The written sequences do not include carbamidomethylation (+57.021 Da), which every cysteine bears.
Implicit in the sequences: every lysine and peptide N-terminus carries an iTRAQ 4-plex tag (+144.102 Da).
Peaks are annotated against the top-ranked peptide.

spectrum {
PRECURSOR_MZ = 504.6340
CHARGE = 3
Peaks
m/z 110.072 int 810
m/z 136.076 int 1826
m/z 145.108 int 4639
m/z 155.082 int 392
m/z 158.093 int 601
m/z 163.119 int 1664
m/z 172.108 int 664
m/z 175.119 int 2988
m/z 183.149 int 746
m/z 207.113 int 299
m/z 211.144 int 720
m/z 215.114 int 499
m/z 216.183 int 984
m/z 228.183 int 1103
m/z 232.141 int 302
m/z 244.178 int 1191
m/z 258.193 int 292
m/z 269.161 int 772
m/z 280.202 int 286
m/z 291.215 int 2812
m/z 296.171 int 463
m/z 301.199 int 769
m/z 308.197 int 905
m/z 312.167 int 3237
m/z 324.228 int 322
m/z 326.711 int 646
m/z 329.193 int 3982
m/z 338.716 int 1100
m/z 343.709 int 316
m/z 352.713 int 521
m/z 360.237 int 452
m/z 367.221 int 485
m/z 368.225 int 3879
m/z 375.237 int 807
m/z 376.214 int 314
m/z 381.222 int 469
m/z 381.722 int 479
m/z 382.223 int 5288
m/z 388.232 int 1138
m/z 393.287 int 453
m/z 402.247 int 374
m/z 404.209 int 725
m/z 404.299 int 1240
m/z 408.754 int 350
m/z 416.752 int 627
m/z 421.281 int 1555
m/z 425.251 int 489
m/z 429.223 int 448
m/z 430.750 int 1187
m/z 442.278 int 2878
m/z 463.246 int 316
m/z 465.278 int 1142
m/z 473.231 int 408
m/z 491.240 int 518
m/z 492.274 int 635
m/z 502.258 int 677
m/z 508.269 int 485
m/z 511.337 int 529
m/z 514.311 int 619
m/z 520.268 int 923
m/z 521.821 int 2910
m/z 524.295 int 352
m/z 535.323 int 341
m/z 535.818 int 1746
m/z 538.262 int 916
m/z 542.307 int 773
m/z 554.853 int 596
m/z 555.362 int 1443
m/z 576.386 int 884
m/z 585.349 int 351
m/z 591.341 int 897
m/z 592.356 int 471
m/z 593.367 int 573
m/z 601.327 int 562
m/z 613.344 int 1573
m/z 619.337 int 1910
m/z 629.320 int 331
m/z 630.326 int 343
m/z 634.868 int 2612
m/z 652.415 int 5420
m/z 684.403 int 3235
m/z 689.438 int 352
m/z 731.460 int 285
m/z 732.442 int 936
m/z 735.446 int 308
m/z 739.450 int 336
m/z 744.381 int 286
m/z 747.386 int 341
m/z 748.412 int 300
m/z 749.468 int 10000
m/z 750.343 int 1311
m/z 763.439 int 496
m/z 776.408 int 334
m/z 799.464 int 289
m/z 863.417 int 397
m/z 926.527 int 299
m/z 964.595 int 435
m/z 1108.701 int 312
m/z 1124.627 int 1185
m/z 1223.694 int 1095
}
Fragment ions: [(175.119, "y1 +R"), (232.141, "y2 +G"), (329.193, "y3 +P"), (442.278, "y4 +L"), (555.362, "y5 +I"), (652.415, "y6 +P"), (326.711, "y6^2"), (749.468, "y7 +P"), (375.237, "y7^2"), (511.337, "y8^2 +K"), (1108.701, "y9 +S"), (554.853, "y9^2"), (634.868, "y10^2 +C"), (244.178, "b1 +V"), (404.209, "b2 +C"), (491.240, "b3 +S"), (763.439, "b4 +K"), (382.223, "b4^2"), (430.750, "b5^2 +P"), (535.818, "b7^2 +PI"), (592.356, "b8^2 +L"), (158.093, "y1-NH3"), (215.114, "y2-NH3"), (312.167, "y3-NH3"), (425.251, "y4-NH3"), (732.442, "y7-NH3"), (473.231, "b3-H2O"), (216.183, "a1"), (376.214, "a2"), (463.246, "a3"), (735.446, "a4"), (155.082, "int. PG"), (183.149, "int. PI-CO"), (211.144, "int. PI"), (308.197, "int. PPI"), (324.228, "int. PIL"), (360.237, "int. SK"), (421.281, "int. PPIL"), (502.258, "int. CSK-H2O"), (520.268, "int. CSK"), (145.108, "tag ion")]
ID: VCSKPPILPGR 0.99
Precursor mass error: -6.3 ppm; Intensity explained: 56%; Cleavages seen: 10 of 10; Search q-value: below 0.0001; Protein: Coiled coil domain containing 200 (Ccdc200, A0A1B0GSX1); Residues: 137-147; Protein's organism: Mus musculus

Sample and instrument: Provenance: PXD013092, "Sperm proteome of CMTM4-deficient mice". Sample species: Mus musculus. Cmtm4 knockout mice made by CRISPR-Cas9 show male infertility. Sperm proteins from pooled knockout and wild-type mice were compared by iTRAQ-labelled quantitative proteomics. The digest was prepared with trypsin. Spectra were acquired on Q Exactive.